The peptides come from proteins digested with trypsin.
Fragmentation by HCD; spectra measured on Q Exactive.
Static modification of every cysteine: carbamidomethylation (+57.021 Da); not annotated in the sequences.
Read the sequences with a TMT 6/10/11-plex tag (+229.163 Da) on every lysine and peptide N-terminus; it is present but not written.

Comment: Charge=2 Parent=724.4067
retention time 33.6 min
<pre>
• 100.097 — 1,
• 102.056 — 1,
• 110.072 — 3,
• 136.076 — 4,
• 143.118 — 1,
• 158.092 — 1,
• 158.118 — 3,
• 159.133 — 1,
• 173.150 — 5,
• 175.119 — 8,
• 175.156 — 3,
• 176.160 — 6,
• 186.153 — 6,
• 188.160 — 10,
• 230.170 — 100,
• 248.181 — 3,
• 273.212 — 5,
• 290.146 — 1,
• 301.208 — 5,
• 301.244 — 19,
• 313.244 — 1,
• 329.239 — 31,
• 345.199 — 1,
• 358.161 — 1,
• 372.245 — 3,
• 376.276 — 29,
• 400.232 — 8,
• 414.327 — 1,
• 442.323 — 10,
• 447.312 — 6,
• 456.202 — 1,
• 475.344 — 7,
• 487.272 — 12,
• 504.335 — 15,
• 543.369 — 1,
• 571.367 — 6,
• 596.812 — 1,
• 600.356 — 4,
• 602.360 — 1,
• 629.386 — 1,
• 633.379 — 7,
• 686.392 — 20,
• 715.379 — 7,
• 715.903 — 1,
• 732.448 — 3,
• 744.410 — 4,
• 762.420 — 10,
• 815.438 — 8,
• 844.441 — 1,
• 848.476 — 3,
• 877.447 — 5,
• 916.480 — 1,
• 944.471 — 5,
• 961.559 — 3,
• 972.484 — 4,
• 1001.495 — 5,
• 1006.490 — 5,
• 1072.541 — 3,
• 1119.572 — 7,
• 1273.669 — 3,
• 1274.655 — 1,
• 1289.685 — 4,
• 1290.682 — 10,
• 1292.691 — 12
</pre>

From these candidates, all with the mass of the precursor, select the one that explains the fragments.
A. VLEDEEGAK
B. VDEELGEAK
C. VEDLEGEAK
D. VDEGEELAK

A, VLEDEEGAK. For the b and y ions, the match counts are 16 for A, 8 for B, 10 for C and 6 for D.

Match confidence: 99%
Interpreted peaks: y(1) +K (376.276), y(2) +A (447.312), y(3) +G (504.335), y(4) +E (633.379), y(5) +E (762.420), y(6) +D (877.447), y(7) +E (1006.490), y(8) +L (1119.572), b(1) +V (329.239), b(2) +L (442.323), b(3) +E (571.367), b(4) +D (686.392), b(5) +E (815.438), b(6) +E (944.471), b(7) +G (1001.495), b(8) +A (1072.541), y(5)-H2O (744.410), a(1) (301.244), a(2) (414.327), a(3) (543.369), a(6) (916.480), internal-LED (358.161), immonium E (102.056), intact tag (230.170)